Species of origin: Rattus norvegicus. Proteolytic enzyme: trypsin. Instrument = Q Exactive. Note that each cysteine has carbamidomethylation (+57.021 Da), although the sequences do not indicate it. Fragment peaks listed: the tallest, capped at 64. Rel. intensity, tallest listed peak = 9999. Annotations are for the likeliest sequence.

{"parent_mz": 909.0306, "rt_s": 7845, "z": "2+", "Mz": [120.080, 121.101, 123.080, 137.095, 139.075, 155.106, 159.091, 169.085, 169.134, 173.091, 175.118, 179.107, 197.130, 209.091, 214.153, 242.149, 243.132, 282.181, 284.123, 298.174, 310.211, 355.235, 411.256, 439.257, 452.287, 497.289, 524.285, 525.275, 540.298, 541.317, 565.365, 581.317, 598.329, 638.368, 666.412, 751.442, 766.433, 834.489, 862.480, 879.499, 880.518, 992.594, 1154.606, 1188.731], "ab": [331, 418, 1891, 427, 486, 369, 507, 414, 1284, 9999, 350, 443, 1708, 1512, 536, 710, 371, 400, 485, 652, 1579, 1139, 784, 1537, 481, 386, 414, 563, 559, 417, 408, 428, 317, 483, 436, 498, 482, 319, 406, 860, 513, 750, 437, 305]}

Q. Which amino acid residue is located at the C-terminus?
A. It is glycine (G).

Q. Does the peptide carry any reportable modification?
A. No, nothing to report.

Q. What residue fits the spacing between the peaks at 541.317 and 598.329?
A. The gap is 57.012, which matches glycine (G), residue mass 57.021.

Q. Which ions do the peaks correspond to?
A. 173.091 -> y2; 242.149 -> b2; 355.235 -> b3; 541.317 -> b4; 598.329 -> b5; 766.433 -> b7; 879.499 -> b8; 992.594 -> b9; 284.123 -> y3-18; 524.285 -> b4-17; 581.317 -> b5-17; 862.480 -> b8-17; 1188.731 -> b11-18; 214.153 -> a2; 169.134 -> internal PV-28; 197.130 -> internal PV; 243.132 -> internal LE; 282.181 -> internal PAL; 298.174 -> internal TPV; 310.211 -> internal PVL; 439.257 -> internal PVLE; 159.091 -> imm W

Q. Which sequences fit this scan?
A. QLLWGPALLITPVLEPG
How sure: firm, 99%

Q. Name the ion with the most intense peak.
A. The annotation at m/z 173.091 is y2, which stands for the last 2 residues (PG), charge 1+.

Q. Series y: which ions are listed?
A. y2.

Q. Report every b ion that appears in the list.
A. b2, b3, b4, b5, b7, b8 and b9.